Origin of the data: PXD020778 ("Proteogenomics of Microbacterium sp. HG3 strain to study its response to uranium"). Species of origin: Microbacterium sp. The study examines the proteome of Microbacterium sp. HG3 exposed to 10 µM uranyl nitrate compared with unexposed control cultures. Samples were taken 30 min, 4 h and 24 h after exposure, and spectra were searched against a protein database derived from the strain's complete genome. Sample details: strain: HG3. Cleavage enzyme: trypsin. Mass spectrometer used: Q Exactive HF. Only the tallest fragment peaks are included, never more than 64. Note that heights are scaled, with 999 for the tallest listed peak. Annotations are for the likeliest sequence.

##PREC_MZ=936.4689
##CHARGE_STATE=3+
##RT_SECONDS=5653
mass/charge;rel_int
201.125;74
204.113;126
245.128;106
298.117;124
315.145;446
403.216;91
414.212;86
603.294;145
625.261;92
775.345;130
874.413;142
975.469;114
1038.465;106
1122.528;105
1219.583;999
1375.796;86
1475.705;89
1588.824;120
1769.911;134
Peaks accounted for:
403.216,y3 +PMR
603.294,y5 +AE
775.345,y7 +GD
874.413,y8 +V
975.469,y9 +T
1122.528,y10 +F
1219.583,y11 +P
1769.911,y17
315.145,b2 +WQ
414.212,b3 +V
1038.465,b9
1475.705,b14
1588.824,b15 +I
298.117,b2-17
201.125,int. TV
245.128,int. PF
Peptide: WQVVSEDGHPIAGVIPFTVGDAEPMR
Confidence: probable
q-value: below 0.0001; Observed mass: 2806.385 Da; Order taken from the database: W1-Q2, V4-H9, P10-V14, G20-D21, A22-E23, P24-R26